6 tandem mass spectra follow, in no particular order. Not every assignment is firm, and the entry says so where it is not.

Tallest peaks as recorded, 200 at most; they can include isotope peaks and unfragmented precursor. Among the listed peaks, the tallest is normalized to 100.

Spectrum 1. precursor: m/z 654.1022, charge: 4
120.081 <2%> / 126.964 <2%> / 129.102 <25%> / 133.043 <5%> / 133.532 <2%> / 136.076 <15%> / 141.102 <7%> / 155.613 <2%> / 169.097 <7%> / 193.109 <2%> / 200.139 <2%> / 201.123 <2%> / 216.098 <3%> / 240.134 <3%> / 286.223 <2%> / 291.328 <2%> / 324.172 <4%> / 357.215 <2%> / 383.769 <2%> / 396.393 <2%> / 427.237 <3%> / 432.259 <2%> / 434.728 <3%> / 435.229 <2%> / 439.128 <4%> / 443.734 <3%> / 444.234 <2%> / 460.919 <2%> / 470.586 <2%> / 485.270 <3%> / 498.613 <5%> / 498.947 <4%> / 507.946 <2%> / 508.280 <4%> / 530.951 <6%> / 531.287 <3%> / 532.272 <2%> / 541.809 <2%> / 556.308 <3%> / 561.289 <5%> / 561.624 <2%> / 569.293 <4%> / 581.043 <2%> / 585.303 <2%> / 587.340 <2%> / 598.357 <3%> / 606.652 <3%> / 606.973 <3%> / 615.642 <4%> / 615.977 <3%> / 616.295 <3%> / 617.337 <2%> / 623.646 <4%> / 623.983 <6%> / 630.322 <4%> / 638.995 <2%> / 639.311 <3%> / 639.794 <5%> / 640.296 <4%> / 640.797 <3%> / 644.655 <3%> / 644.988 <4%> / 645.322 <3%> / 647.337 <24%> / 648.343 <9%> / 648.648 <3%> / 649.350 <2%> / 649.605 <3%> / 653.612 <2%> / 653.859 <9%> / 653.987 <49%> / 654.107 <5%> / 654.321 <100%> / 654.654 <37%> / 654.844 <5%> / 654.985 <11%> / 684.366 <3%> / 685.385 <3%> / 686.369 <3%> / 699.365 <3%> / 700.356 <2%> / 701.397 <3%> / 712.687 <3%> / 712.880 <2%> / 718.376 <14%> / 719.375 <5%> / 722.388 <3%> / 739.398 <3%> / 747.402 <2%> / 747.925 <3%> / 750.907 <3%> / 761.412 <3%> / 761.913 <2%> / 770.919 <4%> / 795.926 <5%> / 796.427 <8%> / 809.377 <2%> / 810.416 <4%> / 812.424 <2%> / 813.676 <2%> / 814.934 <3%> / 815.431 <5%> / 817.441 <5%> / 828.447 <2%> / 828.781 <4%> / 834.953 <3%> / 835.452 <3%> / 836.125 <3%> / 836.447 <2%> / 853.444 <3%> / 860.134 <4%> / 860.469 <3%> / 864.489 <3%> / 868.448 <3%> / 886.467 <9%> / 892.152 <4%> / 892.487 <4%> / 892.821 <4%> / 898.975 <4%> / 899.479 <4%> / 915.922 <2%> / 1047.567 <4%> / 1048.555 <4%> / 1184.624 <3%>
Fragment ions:
* 647.337 = y6
* 324.172 = y6^2+
* 718.376 = y7 +A
* 817.441 = y8 +V
* 750.907 = y14^2+
* 814.934 = y16^2+ +GA
* 357.215 = b3 +KEV
* 485.270 = b4 +Q
* 598.357 = b5 +L
* 685.385 = b6 +S
* 886.467 = b8 +NS
* 443.734 = b8^2+
* 1184.624 = b12
* 770.919 = b15^2+ +KEV
* 834.953 = b16^2+ +Q
* 898.975 = b17^2+ +Q
* 722.388 = b21^3+
* 129.102 = y1-H2O
* 532.272 = y5-H2O
* 700.356 = y7-H2O
* 240.134 = b2-H2O
* 868.448 = b8-H2O
* 434.728 = b8-H2O^2+
* 712.880 = b14-NH3^2+
* 649.605 = p-H2O^4+
* 435.229 = b8-H2O^2+ isotope
* 444.234 = b8^2+ isotope
* 648.343 = y6 isotope
* 649.350 = y6 2nd isotope
* 719.375 = y7 isotope
* 815.431 = y16^2+ isotope
* 835.452 = b16^2+ isotope
* 899.479 = b17^2+ isotope
Sequence: KEVQLSNSVGAAKEVQQVAPTNTSK (0.99)
Elemental formula: C110H189N33O40
Precursor mass error: +1.0 ppm
Bond coverage: 14 of 24
Species: Trichoplusia ni

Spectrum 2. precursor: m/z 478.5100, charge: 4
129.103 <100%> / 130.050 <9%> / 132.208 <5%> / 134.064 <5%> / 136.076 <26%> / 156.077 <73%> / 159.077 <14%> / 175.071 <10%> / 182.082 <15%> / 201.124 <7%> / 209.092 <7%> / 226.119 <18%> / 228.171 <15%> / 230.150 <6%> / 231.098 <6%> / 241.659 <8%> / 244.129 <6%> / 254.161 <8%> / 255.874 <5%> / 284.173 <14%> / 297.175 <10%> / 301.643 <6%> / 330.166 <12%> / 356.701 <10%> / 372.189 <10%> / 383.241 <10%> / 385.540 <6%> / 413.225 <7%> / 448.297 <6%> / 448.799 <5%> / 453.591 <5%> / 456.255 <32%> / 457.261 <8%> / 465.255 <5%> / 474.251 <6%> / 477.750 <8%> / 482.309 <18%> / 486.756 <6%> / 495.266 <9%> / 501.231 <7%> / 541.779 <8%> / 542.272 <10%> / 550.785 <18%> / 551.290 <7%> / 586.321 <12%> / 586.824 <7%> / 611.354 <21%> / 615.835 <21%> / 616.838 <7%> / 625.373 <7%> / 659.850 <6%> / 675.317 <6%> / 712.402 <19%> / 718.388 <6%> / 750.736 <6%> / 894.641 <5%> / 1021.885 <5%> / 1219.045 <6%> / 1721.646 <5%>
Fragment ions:
* 156.077 = y1 +H
* 284.173 = y2 +K
* 383.241 = y3 +V
* 482.309 = y4 +V
* 241.659 = y4^2+
* 611.354 = y5 +E
* 712.402 = y6 +T
* 356.701 = y6^2+
* 244.129 = b2 +DK
* 372.189 = b3 +Q
* 501.231 = b4 +E
* 301.643 = b5^2+ +T
* 486.756 = b8^2+ +KIE
* 550.785 = b9^2+ +Q
* 297.175 = y5-H2O^2+
* 226.119 = b2-H2O
* 413.225 = b7-H2O^2+
* 541.779 = b9-H2O^2+
* 542.272 = b9-NH3^2+
* 474.251 = p-NH3^4+
* 201.124 = VT internal
* 228.171 = VK internal
* 230.150 = TK internal
* 231.098 = ET internal
* 330.166 = VTE internal
* 551.290 = b9^2+ isotope
Sequence: DKQETKIEQVTEVVKH (0.98)
Elemental formula: C82H139N23O29
Precursor mass error: -0.0 ppm
Bond coverage: 12 of 15
Species: Trichoplusia ni

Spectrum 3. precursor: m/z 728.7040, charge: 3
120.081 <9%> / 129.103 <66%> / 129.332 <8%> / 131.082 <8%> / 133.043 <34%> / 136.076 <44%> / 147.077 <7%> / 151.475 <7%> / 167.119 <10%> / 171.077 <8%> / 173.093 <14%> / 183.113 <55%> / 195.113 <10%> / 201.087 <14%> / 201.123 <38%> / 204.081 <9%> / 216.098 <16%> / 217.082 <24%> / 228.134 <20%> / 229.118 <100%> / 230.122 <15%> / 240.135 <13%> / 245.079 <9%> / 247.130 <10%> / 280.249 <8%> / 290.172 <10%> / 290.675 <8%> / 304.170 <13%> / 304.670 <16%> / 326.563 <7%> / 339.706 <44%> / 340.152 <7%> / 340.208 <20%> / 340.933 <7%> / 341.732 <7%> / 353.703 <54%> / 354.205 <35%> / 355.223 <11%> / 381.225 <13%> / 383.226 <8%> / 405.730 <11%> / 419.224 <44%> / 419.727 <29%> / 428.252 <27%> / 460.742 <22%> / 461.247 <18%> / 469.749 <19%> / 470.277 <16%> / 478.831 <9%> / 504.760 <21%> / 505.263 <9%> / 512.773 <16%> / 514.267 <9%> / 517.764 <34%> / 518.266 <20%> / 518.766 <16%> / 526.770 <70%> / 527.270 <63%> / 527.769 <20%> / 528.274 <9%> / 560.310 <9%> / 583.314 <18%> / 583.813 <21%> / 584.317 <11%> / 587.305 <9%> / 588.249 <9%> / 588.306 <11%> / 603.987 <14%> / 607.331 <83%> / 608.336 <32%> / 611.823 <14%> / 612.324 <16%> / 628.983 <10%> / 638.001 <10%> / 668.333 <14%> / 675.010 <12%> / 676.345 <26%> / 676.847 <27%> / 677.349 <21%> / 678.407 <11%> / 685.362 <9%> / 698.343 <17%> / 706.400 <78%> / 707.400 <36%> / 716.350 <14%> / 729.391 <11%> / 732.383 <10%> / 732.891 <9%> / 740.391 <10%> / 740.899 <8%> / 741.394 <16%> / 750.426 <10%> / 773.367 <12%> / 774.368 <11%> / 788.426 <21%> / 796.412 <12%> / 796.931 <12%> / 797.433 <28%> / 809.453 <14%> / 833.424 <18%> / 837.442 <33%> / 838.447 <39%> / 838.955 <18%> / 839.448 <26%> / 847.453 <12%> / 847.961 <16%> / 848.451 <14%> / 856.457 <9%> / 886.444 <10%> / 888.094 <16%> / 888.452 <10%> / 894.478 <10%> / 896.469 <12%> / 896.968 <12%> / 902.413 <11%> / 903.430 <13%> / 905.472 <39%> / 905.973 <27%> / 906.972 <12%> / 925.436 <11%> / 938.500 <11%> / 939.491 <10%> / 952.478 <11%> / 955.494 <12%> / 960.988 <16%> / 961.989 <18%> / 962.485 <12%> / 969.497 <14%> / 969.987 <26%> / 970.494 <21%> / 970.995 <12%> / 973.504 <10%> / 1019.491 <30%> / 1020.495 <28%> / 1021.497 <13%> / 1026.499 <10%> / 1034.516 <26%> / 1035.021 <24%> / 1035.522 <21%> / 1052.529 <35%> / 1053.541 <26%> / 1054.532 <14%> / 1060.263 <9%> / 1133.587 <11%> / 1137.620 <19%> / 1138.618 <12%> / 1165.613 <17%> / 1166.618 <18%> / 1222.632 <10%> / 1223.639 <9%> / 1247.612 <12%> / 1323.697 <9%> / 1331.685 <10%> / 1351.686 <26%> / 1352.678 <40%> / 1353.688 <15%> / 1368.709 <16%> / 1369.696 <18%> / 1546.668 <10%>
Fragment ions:
* 247.130 = y2 +EV
* 833.424 = y7
* 1019.491 = y9 +GE
* 201.087 = b2 +AE
* 470.277 = b4 +LR
* 607.331 = b5 +H
* 304.170 = b5^2+
* 706.400 = b6 +V
* 353.703 = b6^2+
* 837.442 = b7 +M
* 419.224 = b7^2+
* 469.749 = b8^2+ +T
* 1052.529 = b9 +N
* 526.770 = b9^2+
* 1165.613 = b10 +L
* 583.314 = b10^2+
* 1222.632 = b11 +G
* 611.823 = b11^2+
* 1351.686 = b12 +E
* 676.345 = b12^2+
* 740.391 = b13^2+ +K
* 796.931 = b14^2+ +L
* 847.453 = b15^2+ +T
* 969.497 = b17^2+ +DE
* 229.118 = y2-H2O
* 460.742 = b8-H2O^2+
* 1034.516 = b9-H2O
* 517.764 = b9-H2O^2+
* 788.426 = b14-NH3^2+
* 838.447 = b15-H2O^2+
* 960.988 = b17-NH3^2+
* 173.093 = a2
* 678.407 = a6
* 1137.620 = a10
* 216.098 = TN internal
* 217.082 = TD internal
* 228.134 = NL internal
* 245.079 = DE internal
* 428.252 = LGEK internal
* 230.122 = y2-H2O isotope
* 354.205 = b6^2+ isotope
* 419.727 = b7^2+ isotope
* 461.247 = b8-H2O^2+ isotope
* 518.266 = b9-H2O^2+ isotope
* 518.766 = b9-H2O^2+ 2nd isotope
* 527.270 = b9^2+ isotope
* 527.769 = b9^2+ 2nd isotope
* 528.274 = b9^2+ 3rd isotope
* 583.813 = b10^2+ isotope
* 584.317 = b10^2+ 2nd isotope
* 608.336 = b5 isotope
* 612.324 = b11^2+ isotope
* 676.847 = b12^2+ isotope
* 677.349 = b12^2+ 2nd isotope
* 707.400 = b6 isotope
* 740.899 = b13^2+ isotope
* 838.955 = b15-H2O^2+ isotope
* 847.961 = b15^2+ isotope
* 1020.495 = y9 isotope
* 1021.497 = y9 2nd isotope
* 1035.522 = b9-H2O isotope
* 1053.541 = b9 isotope
* 1138.618 = a10 isotope
* 1166.618 = b10 isotope
* 1223.639 = b11 isotope
* 1352.678 = b12 isotope
* 1353.688 = b12 2nd isotope
Sequence: AELRHVMTNLGEKLTDEEV (0.99)
Elemental formula: C92H154N26O33S
Precursor mass error: +0.4 ppm
Bond coverage: 14 of 18
Species: Trichoplusia ni

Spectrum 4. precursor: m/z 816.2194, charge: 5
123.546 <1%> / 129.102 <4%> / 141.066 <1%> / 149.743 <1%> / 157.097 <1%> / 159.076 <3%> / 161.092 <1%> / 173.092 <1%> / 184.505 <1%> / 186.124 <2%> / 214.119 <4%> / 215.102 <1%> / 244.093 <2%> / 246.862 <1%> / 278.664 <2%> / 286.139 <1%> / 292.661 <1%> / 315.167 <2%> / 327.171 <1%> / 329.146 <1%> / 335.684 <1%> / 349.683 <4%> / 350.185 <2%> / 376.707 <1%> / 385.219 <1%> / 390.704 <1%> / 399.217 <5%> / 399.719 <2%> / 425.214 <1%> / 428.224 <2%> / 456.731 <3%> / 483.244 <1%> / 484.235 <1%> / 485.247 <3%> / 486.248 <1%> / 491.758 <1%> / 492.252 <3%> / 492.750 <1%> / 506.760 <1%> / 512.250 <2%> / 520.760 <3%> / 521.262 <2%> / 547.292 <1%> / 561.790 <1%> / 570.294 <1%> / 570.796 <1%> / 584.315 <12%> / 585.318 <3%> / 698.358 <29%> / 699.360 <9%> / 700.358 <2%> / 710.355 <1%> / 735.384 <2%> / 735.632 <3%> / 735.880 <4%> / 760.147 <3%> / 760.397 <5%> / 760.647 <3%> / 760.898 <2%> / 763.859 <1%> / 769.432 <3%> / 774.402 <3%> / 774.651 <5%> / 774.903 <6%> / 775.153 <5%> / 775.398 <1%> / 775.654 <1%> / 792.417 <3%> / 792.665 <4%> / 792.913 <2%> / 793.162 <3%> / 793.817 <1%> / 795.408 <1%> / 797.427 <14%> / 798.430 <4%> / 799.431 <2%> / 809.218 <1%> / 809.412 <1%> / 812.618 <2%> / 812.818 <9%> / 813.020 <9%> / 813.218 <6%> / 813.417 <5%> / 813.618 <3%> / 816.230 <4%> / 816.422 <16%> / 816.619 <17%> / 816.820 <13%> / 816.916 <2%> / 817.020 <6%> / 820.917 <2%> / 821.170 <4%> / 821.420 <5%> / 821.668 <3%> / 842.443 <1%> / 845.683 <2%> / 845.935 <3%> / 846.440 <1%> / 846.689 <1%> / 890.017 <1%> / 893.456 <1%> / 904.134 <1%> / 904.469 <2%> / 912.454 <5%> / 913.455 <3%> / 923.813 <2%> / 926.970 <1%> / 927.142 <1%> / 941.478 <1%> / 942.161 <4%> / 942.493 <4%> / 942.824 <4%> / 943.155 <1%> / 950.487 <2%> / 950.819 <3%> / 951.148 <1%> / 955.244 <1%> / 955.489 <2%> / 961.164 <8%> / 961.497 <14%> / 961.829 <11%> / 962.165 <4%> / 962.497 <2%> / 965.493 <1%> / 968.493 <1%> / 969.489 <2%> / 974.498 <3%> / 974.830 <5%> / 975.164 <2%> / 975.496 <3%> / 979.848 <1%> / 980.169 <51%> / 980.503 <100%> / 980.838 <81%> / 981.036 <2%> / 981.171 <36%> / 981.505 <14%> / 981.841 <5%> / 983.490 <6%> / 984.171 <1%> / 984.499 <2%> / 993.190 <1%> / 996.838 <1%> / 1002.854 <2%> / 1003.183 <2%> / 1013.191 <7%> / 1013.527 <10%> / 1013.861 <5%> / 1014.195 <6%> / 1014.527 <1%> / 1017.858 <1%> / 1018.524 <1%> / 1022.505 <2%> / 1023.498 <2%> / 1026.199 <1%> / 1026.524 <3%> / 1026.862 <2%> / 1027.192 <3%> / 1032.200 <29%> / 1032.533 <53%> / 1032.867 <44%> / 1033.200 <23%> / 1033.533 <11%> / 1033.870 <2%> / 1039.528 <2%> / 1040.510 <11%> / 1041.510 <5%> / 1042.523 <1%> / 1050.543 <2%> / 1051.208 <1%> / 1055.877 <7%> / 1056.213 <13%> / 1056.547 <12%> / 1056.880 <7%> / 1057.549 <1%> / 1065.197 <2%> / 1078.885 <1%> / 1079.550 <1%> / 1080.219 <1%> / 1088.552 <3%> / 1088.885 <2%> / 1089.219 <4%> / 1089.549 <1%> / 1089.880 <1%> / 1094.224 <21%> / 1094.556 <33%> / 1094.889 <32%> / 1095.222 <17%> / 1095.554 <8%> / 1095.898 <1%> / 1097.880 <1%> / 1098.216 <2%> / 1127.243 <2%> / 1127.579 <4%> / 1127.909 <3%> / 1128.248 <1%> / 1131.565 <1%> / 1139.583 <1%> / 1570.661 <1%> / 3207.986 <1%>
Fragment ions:
* 161.092 = y2 +AA
* 904.134 = y23^3+
* 942.161 = y25^3+ +GG
* 961.164 = y26^3+ +G
* 980.169 = y27^3+ +G
* 1013.191 = y28^3+ +V
* 1032.200 = y29^3+ +G
* 1055.877 = y30^3+ +A
* 1094.224 = y31^3+ +N[+0.9840]
* 1127.243 = y32^3+ +V
* 428.224 = b4
* 485.247 = b5 +G
* 584.315 = b6 +V
* 292.661 = b6^2+
* 698.358 = b7 +N
* 349.683 = b7^2+
* 797.427 = b8 +V
* 399.217 = b8^2+
* 912.454 = b9 +N[+0.9840]
* 456.731 = b9^2+
* 983.490 = b10 +A
* 492.252 = b10^2+
* 1040.510 = b11 +G
* 520.760 = b11^2+
* 1139.583 = b12 +V
* 570.294 = b12^2+
* 390.704 = b8-NH3^2+
* 483.244 = b10-H2O^2+
* 1022.505 = b11-H2O
* 512.250 = b11-NH3^2+
* 769.432 = a8
* 812.618 = p-H2O^5+
* 812.818 = p-NH3^5+
* 129.102 = GV-CO internal
* 141.066 = GT-H2O internal
* 157.097 = GV internal
* 159.076 = GT internal
* 173.092 = TA internal
* 186.124 = VN-CO internal
* 214.119 = VN internal
* 215.102 = VN[+0.9840] internal
* 244.093 = N[+0.9840]AG internal
* 286.139 = VN[+0.9840]A internal
* 329.146 = NVN[+0.9840] internal
* 350.185 = b7^2+ isotope
* 399.719 = b8^2+ isotope
* 486.248 = b5 isotope
* 492.750 = b10^2+ isotope
* 521.262 = b11^2+ isotope
* 570.796 = b12^2+ isotope
* 585.318 = b6 isotope
* 699.360 = b7 isotope
* 700.358 = b7 2nd isotope
* 798.430 = b8 isotope
* 799.431 = b8 2nd isotope
* 813.020 = p-NH3^5+ isotope
* 813.218 = p-NH3^5+ 2nd isotope
* 813.417 = p-NH3^5+ 3rd isotope
* 904.469 = y23^3+ isotope
* 913.455 = b9 isotope
* 942.493 = y25^3+ isotope
* 942.824 = y25^3+ 2nd isotope
* 943.155 = y25^3+ 3rd isotope
* 961.497 = y26^3+ isotope
* 961.829 = y26^3+ 2nd isotope
* 962.165 = y26^3+ 3rd isotope
* 980.503 = y27^3+ isotope
* 980.838 = y27^3+ 2nd isotope
* 981.171 = y27^3+ 3rd isotope
* 984.499 = b10 isotope
* 1013.527 = y28^3+ isotope
* 1013.861 = y28^3+ 2nd isotope
* 1014.195 = y28^3+ 3rd isotope
* 1032.533 = y29^3+ isotope
* 1032.867 = y29^3+ 2nd isotope
* 1033.200 = y29^3+ 3rd isotope
* 1041.510 = b11 isotope
* 1056.213 = y30^3+ isotope
* 1056.547 = y30^3+ 2nd isotope
* 1056.880 = y30^3+ 3rd isotope
* 1094.556 = y31^3+ isotope
* 1094.889 = y31^3+ 2nd isotope
* 1095.222 = y31^3+ 3rd isotope
* 1127.579 = y32^3+ isotope
* 1127.909 = y32^3+ 2nd isotope
* 1128.248 = y32^3+ 3rd isotope
Sequence: DRGVGVNVN[+0.9840]AGVGGGGWGEEEERKPRPIGTERAWKLTAA (0.90)
Elemental formula: C175H278N56O57
Precursor mass error: +0.7 ppm
Bond coverage: 13 of 38
Species: Trichoplusia ni

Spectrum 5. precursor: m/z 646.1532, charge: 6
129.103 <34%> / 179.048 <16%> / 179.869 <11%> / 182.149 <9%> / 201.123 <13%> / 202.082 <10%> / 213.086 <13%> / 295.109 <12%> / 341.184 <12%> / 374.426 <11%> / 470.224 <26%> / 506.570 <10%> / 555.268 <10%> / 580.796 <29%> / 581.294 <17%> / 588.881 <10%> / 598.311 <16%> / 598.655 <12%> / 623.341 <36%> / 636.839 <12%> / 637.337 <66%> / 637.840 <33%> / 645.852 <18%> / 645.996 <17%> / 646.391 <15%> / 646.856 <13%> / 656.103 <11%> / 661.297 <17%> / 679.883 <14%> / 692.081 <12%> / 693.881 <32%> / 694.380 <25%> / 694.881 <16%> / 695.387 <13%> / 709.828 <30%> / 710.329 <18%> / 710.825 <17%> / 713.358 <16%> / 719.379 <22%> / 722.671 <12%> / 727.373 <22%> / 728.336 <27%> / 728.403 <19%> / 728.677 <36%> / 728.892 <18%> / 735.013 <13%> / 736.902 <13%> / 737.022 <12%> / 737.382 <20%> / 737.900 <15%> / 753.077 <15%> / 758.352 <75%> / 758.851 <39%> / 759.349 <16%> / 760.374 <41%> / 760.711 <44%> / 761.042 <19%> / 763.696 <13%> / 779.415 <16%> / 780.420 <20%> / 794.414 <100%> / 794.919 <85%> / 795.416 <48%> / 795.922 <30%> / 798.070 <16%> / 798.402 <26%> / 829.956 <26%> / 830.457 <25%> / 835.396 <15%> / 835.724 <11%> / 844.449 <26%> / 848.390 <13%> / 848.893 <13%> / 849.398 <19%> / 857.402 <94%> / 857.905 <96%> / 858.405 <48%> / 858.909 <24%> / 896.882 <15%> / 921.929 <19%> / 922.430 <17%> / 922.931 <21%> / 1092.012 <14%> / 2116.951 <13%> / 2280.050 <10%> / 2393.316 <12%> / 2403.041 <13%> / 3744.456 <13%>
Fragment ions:
* 179.048 = y1 +C[+57.0215]
* 661.297 = y11^2+
* 709.828 = y12^2+ +P
* 758.352 = y13^2+ +P
* 857.402 = y15^2+ +PT
* 921.929 = y16^2+ +E
* 1092.012 = y19^2+ +PDK
* 728.336 = y19^3+
* 580.796 = b10^2+
* 637.337 = b11^2+ +L
* 693.881 = b12^2+ +I
* 844.449 = b15^2+ +SN[+0.9840]V
* 848.390 = y15-H2O^2+
* 728.892 = b13-NH3^2+
* 341.184 = PDK internal
* 470.224 = PDKE internal
* 581.294 = b10^2+ isotope
* 637.840 = b11^2+ isotope
* 694.380 = b12^2+ isotope
* 694.881 = b12^2+ 2nd isotope
* 695.387 = b12^2+ 3rd isotope
* 710.329 = y12^2+ isotope
* 710.825 = y12^2+ 2nd isotope
* 728.677 = y19^3+ isotope
* 758.851 = y13^2+ isotope
* 759.349 = y13^2+ 2nd isotope
* 848.893 = y15-H2O^2+ isotope
* 849.398 = y15-H2O^2+ 2nd isotope
* 857.905 = y15^2+ isotope
* 858.405 = y15^2+ 2nd isotope
* 858.909 = y15^2+ 3rd isotope
* 922.430 = y16^2+ isotope
* 922.931 = y16^2+ 2nd isotope
Sequence: DVPRYRQASSLISN[+0.9840]VPDKEPTPPPARRPGSC[+57.0215]FNC[+57.0215] as its M+2 isotope (0.60); else DVPRYRQASSLISNVPDKEPTPPPARRPGSC[+57.0215]FNC[+57.0215] as its M+3 isotope (0.25)
Deamidation and a 13C precursor both add about 1 Da.
Species: Trichoplusia ni

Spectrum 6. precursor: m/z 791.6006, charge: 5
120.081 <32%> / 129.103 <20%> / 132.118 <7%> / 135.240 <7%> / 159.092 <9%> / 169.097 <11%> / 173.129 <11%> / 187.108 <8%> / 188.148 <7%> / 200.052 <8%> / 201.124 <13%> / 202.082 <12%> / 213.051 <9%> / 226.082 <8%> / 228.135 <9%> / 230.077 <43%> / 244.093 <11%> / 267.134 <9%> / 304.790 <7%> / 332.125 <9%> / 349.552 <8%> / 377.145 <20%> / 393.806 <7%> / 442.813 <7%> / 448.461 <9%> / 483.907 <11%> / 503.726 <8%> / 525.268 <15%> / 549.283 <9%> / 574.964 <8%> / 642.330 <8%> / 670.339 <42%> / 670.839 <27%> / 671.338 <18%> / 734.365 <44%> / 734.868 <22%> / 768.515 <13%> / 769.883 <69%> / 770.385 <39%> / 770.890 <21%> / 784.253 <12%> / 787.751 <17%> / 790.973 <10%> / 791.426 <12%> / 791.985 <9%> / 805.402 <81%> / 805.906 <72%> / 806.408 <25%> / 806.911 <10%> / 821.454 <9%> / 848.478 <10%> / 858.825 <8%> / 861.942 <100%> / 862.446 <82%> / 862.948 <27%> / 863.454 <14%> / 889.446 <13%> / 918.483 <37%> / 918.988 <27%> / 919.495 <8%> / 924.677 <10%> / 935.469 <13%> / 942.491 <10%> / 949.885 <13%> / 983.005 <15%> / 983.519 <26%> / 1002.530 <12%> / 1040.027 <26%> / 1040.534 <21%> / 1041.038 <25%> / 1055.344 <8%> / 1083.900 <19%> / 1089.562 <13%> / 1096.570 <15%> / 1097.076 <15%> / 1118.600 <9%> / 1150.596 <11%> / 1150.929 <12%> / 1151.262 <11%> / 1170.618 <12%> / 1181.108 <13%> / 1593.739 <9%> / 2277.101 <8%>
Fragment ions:
* 549.283 = y10^2+
* 670.339 = y13^2+ +GQG
* 734.365 = y14^2+ +Q
* 769.883 = y15^2+ +A
* 805.402 = y16^2+ +A
* 861.942 = y17^2+ +L
* 574.964 = y17^3+
* 918.483 = y18^2+ +L
* 983.005 = y19^2+ +E
* 1040.027 = y20^2+ +N
* 1096.570 = y21^2+ +L
* 230.077 = b2 +DN
* 377.145 = b3 +F
* 213.051 = b2-NH3
* 202.082 = a2
* 169.097 = PA internal
* 173.129 = SI-CO internal
* 201.124 = SI internal
* 226.082 = NE-H2O internal
* 228.135 = LN internal
* 244.093 = NE internal
* 525.268 = PALNE internal
* 120.081 = Imm-F
* 670.839 = y13^2+ isotope
* 671.338 = y13^2+ 2nd isotope
* 734.868 = y14^2+ isotope
* 770.385 = y15^2+ isotope
* 770.890 = y15^2+ 2nd isotope
* 805.906 = y16^2+ isotope
* 806.408 = y16^2+ 2nd isotope
* 806.911 = y16^2+ 3rd isotope
* 862.446 = y17^2+ isotope
* 862.948 = y17^2+ 2nd isotope
* 863.454 = y17^2+ 3rd isotope
* 918.988 = y18^2+ isotope
* 919.495 = y18^2+ 2nd isotope
* 1040.534 = y20^2+ isotope
* 1041.038 = y20^2+ 2nd isotope
* 1097.076 = y21^2+ isotope
Sequence: DNFQSIEDFRVLEPALNELLAAQGQGSGRGPHARPY as its M+1 isotope (0.90)
Elemental formula: C173H266N52O55
Bond coverage: 12 of 35
Species: Trichoplusia ni

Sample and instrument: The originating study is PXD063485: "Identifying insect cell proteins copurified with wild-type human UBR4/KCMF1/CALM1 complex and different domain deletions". The sample was sourced from Trichoplusia ni. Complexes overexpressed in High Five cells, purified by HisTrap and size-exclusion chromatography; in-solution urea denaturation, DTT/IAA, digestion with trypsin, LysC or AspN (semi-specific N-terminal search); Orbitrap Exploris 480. The peptides come from proteins digested with Asp-N. Spectra from Orbitrap Exploris 480, fragmentation method HCD.